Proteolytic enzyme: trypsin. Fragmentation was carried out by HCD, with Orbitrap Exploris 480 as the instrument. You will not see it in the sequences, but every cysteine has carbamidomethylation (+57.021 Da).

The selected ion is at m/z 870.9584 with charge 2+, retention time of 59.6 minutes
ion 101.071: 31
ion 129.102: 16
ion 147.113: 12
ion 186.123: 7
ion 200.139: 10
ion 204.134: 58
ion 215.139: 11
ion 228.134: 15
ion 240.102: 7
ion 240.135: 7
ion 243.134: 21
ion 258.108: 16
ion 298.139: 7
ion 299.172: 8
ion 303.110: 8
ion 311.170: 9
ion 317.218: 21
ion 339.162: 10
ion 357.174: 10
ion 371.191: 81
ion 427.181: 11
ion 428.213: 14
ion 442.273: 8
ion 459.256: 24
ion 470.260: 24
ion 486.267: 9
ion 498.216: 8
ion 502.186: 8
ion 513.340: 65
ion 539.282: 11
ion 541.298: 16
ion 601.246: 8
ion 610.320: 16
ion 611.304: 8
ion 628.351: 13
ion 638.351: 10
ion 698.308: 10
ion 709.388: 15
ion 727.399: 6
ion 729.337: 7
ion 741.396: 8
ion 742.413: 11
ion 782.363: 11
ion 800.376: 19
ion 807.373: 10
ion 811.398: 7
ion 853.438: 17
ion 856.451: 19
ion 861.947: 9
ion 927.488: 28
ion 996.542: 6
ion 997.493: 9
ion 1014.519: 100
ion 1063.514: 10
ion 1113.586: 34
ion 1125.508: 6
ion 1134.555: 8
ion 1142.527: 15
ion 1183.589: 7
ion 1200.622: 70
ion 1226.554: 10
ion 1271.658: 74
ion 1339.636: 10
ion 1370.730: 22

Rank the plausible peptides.
IEQVASVSANNDPVIGK - 0.99

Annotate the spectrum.
immonium Q 101.071; y1-H2O 129.102; y1 147.113; y2-H2O 186.123; internal QV-CO 200.139; y2 204.134; a2 215.139; internal QV 228.134; b2 243.134; internal EQ 258.108; internal QVA 299.172; y3 317.218; internal EQV 357.174; b3 371.191; internal EQVA 428.213; b4 470.260; y5 513.340; b5 541.298; b6-H2O 610.320; b6-NH3 611.304; b7-H2O 709.388; b7 727.399; y7 742.413; y8 856.451; precursor-H2O++ 861.947; y9 927.488; y10-NH3 997.493; y10 1014.519; y11 1113.586; y12-NH3 1183.589; y12 1200.622; y13 1271.658; y14 1370.730

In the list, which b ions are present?
b2, b3, b4, b5 and b7.

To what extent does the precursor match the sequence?
Taking 870.9600 as the calculated m/z, the error equals -1.8 ppm.

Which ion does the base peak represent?
The identity of the m/z 1014.519 peak is y10: the last 10 residues (SANNDPVIGK), charge 1+.

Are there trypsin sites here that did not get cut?
The peptide contains none.